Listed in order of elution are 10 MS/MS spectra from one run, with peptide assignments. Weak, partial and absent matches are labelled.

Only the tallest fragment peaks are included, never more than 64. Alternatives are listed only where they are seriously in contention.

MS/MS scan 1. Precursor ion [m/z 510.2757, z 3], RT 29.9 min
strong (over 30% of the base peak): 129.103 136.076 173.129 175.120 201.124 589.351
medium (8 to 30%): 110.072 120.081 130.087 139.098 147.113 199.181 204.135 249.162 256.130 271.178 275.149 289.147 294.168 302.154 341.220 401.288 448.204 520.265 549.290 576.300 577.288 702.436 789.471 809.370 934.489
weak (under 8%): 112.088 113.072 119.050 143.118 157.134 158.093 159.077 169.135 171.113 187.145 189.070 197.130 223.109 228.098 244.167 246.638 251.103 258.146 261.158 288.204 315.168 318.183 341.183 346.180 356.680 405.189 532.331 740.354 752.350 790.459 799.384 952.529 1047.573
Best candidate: RHPE(+57.02)YSIGMLLR, 60%; alternatively (+57.02)-RHPEYSIGMLLR, 10%
The peaks do not settle the modification site.
Ion assignments, assuming the first: imm. H = 110.072, imm. R-NH3 = 112.088, imm. Y = 136.076, int IG-CO = 143.118, y1-NH3 = 158.093, int IG = 171.113, int SI-CO = 173.129, y1 = 175.120, int GM = 189.070, int SI = 201.124, int YS-CO = 223.109, int YS = 251.103, int SIG = 258.146, y2-NH3 = 271.178, y2 = 288.204, b4^2 = 289.147, b2 = 294.168, int IGM = 302.154, y3 = 401.288, b6-H2O^2 = 405.189, y4 = 532.331, a4 = 549.290, b4 = 577.288, y5 = 589.351, y6 = 702.436, b5 = 740.354, y7 = 789.471, b6-H2O = 809.370, y8 = 952.529

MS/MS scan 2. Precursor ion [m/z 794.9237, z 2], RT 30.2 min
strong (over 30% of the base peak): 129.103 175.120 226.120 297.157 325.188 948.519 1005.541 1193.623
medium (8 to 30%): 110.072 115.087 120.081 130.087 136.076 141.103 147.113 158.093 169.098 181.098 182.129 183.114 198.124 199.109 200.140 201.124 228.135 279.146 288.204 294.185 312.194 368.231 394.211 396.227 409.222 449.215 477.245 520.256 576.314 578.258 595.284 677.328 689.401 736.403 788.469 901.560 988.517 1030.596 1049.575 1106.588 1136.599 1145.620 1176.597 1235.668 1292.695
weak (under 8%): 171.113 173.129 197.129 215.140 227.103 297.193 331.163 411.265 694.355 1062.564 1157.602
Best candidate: APQVSTPTLVE(+57.02)YAR, 90%
Ion assignments: imm. Y = 136.076, a2 = 141.103, y1-NH3 = 158.093, b2 = 169.098, y1 = 175.120, b3-H2O = 279.146, int PTL-H2O = 294.185, b3 = 297.157, int PTL = 312.194, int PQV = 325.188, a4 = 368.231, b4 = 396.227, y3 = 409.222, int PTLV = 411.265, y4-NH3 = 578.258, y4 = 595.284, y5-NH3 = 677.328, y5 = 694.355, y8-NH3 = 988.517, y8 = 1005.541, y9 = 1106.588, y10-NH3 = 1176.597, y10 = 1193.623, y11 = 1292.695

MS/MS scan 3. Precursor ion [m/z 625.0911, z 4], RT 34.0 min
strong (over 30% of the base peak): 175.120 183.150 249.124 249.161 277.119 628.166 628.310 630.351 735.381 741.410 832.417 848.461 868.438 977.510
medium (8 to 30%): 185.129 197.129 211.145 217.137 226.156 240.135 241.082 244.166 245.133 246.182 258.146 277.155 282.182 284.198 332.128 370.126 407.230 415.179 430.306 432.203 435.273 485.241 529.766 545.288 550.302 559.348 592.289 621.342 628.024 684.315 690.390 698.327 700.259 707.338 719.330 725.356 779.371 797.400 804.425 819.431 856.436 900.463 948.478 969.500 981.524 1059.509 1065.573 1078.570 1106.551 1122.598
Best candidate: VALMLGIGTEGPH(+57.02)VGLVQASEHPK, 15%; alternatively VALMLGIGTEGPHVGLVQASEH(+57.02)PK, 15%; alternatively VALMLGIGTE(+57.02)GPHVGLVQASEHPK, 5%
The peaks do not settle the modification site.
Ion assignments, assuming the first: y2-H2O = 226.156, y2 = 244.166, b3 = 284.198, y7-NH3 = 779.371, y17^2 = 900.463, y18-NH3^2 = 948.478, y10 = 1065.573

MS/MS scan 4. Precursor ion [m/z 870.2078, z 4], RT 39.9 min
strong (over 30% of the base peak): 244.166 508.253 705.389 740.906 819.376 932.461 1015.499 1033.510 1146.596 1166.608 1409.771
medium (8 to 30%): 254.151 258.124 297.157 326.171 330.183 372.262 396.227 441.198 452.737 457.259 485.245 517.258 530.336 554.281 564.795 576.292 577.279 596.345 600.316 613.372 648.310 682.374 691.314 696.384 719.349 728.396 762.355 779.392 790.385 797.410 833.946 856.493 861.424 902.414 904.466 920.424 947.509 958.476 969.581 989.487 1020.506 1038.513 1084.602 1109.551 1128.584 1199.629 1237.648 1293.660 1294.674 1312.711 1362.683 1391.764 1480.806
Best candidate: no reliable match

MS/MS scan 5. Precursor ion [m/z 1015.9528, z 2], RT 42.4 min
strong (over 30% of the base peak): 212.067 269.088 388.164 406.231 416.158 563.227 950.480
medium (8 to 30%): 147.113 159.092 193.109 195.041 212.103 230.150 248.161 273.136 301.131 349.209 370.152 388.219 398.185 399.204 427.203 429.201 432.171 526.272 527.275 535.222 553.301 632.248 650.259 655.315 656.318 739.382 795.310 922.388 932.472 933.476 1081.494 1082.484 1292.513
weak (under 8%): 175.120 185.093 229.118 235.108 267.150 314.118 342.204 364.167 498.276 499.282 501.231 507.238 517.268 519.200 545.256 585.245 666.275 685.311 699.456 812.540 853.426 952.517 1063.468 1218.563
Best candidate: N(-17.03)NGFFSYHMPNWFGTTK, 35%; alternatively NN(-17.03)GFFSYHMPNWFGTTK, 35%
The peaks do not settle the modification site.
Ion assignments, assuming the first: y1 = 147.113, imm. W = 159.092, b2-NH3 = 195.041, b2 = 212.067, int PN = 212.103, y2-H2O = 230.150, int FS = 235.108, y2 = 248.161, b3 = 269.088, int YH-CO = 273.136, int YH = 301.131, y3 = 349.209, a4 = 388.164, y4-H2O = 388.219, int PNW = 398.185, y4 = 406.231, b4 = 416.158, int YHM = 432.171, int SYHM = 519.200, int PNWF = 545.256, y5 = 553.301, b5 = 563.227, b6-H2O = 632.248, b6 = 650.259, y6 = 739.382, b7-H2O = 795.310, y7 = 853.426, y8-H2O = 932.472, y8-H2O 13C = 933.476, y8 = 950.480, b11 = 1292.513

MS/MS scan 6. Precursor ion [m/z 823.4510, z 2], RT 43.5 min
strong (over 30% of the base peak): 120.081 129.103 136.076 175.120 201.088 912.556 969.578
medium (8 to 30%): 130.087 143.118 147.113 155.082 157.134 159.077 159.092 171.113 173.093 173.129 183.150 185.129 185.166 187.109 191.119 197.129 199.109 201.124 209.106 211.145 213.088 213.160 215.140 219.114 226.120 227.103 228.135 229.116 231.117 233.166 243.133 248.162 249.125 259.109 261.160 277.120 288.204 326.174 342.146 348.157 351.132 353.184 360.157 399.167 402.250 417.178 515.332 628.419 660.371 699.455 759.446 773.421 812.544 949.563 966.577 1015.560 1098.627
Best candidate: EFTGLEPIVSD(+57.02)IIR, 70%
Ion assignments: imm. F = 120.081, y1 = 175.120, a2 = 249.125, b2-H2O = 259.109, b2 = 277.120, y2 = 288.204, b3-H2O = 360.157, b4-H2O = 417.178, y5 = 660.371, y6 = 759.446, y8 = 969.578, y9 = 1098.627

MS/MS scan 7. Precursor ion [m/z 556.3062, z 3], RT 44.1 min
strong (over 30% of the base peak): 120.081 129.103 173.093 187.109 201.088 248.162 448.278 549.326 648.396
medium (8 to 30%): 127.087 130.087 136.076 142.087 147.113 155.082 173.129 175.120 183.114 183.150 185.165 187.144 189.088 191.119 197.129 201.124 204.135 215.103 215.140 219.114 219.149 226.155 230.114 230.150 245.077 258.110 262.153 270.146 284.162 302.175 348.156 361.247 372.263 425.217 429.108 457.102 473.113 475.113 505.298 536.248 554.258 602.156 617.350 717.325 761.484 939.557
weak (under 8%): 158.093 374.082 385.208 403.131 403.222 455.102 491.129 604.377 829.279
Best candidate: AEFAE(+57.02)ISTIVTSLTK, 50%
Ion assignments: imm. F = 120.081, y1-H2O = 129.103, y1-NH3 = 130.087, y1 = 147.113, a2 = 173.093, int IS-CO = 173.129, int IS-H2O = 183.114, int TI-CO = 187.144, int ST = 189.088, int FA-CO = 191.119, int TI-H2O = 197.129, b2 = 201.088, int IS = 201.124, int TI = 215.140, int FA = 219.114, int AE(+57.02)-CO = 230.114, y2-H2O = 230.150, y2 = 248.162, int AE(+57.02) = 258.110, b3 = 348.156, y3 = 361.247, int TSLT = 403.222, y4 = 448.278, y5 = 549.326, y6 = 648.396, y7 = 761.484

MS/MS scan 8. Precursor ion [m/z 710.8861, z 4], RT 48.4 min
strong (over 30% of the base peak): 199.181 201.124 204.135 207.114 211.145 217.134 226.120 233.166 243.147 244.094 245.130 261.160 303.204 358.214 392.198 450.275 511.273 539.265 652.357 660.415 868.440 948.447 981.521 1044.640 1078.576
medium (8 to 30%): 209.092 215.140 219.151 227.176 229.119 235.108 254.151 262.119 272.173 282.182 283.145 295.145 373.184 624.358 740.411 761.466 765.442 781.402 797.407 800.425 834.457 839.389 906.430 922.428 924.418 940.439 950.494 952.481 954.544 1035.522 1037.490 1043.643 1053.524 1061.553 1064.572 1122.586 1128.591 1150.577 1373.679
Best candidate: LSFNKPFFFLIIDH(+57.02)STDTPLFVGK, 60%; alternatively LSFNKPFFFLIID(+57.02)HSTDTPLFVGK, 15%
The peaks do not settle the modification site.
Ion assignments, assuming the first: b2 = 201.124, y2 = 204.135, y5^2 = 282.182, y3 = 303.204, int PLF = 358.214, int PFF = 392.198, y4 = 450.275, int PFFF = 539.265, int PFFFL = 652.357, y6 = 660.415, y7 = 761.466, int PFFFLI = 765.442, y14^2 = 800.425, b7 = 834.457, b8 = 981.521, y10 = 1064.572, b9 = 1128.591, y12 = 1373.679

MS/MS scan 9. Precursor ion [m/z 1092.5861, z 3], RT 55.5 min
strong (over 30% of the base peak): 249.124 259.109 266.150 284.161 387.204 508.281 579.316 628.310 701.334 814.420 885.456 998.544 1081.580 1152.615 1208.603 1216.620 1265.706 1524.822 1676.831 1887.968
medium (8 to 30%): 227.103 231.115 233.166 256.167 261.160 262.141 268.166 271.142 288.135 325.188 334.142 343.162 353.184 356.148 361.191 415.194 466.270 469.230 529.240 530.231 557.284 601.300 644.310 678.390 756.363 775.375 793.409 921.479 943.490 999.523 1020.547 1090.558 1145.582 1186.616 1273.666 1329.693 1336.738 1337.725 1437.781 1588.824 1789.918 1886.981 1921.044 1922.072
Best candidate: LAASATNSNIFISPVSISTALAM(+15.99)LALGSSGHTR at M+1, 90%
Ion assignments: b3 = 256.167, int SPV-H2O = 266.150, int SPV = 284.161, b4-H2O = 325.188, y5 = 557.284, y6 = 644.310, y7 = 701.334, y8 = 814.420, y9 = 885.456, b10 = 943.490, y10 = 998.544, y11-CH4SO = 1081.580, b11 = 1090.558, y11 = 1145.582, y12-CH4SO = 1152.615, b12-NH3 = 1186.616, y12 = 1216.620, y13-CH4SO = 1265.706, b13-NH3 = 1273.666, y13 = 1329.693, y14-CH4SO = 1336.738, y15-CH4SO = 1437.781, y16-CH4SO = 1524.822, y16 = 1588.824

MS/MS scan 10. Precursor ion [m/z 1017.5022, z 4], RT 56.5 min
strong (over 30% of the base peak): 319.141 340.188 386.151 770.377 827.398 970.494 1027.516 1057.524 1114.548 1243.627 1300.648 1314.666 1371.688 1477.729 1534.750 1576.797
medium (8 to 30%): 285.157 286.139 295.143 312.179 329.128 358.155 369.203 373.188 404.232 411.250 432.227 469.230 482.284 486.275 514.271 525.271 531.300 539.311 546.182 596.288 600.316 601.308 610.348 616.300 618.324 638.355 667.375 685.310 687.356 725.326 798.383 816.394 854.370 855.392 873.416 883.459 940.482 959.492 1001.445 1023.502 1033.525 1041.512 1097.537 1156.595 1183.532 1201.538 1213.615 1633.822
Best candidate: no reliable match

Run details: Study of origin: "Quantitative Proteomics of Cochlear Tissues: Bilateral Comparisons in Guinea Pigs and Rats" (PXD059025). Organisms in this study: Rattus norvegicus and Cavia porcellus. Whole cochlea protein extraction, SDS-PAGE separation (about 90 µg protein), in-gel trypsin digestion of gel slices; nanoLC (UltiMate 3000) on Q Exactive Orbitrap, data-dependent top-10 MS/MS, label-free. Experimental condition: run type: fraction series; material: cochlea (whole tissue); health: healthy; extract: SDS-PAGE in-gel trypsin digest; fraction: gel slice 4. Peptides were generated by digestion with trypsin. Acquisition details: instrument Q Exactive, fragmentation HCD.